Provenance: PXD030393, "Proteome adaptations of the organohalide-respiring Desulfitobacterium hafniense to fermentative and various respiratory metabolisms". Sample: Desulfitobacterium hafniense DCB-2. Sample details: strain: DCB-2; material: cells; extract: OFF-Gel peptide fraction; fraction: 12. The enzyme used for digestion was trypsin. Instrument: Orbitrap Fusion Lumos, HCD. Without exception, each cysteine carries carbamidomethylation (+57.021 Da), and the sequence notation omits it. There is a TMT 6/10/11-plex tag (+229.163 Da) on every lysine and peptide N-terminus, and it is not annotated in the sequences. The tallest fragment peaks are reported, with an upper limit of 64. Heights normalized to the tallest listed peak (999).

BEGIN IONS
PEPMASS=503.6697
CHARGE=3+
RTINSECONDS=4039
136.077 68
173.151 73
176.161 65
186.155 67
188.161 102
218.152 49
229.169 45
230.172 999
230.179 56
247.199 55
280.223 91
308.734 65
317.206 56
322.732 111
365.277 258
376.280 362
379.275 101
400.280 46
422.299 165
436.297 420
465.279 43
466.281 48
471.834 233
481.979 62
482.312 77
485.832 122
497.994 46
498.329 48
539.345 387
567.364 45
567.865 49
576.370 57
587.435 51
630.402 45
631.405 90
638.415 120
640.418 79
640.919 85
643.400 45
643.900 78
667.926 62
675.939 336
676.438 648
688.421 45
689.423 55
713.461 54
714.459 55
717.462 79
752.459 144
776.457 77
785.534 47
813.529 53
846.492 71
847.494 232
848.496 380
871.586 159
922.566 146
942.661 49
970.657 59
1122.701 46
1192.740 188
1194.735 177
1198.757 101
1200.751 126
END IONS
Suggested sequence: KGLNVYK
Match probability: 0.99
Not ruled out: none close
Error: +11.8 ppm
Explained intensity: 41%
Cleavages seen: 6 of 6
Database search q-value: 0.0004
Measured neutral mass: 1507.987 Da
Order not shown by the fragments: none
Fragment assignments: 136.077 is Y immonium, 230.172 is cleaved tag, 322.732 is b2++, 376.280 is y1, 379.275 is b3++, 436.297 is b4++, 485.832 is b5++, 497.994 is parent-NH3+++, 498.329 is parent-NH3+++ M+1, 539.345 is y2, 567.364 is b6++, 567.865 is b6++ M+1, 587.435 is b1, 638.415 is y3, 752.459 is y4, 871.586 is b4, 922.566 is y6, 942.661 is a5, 970.657 is b5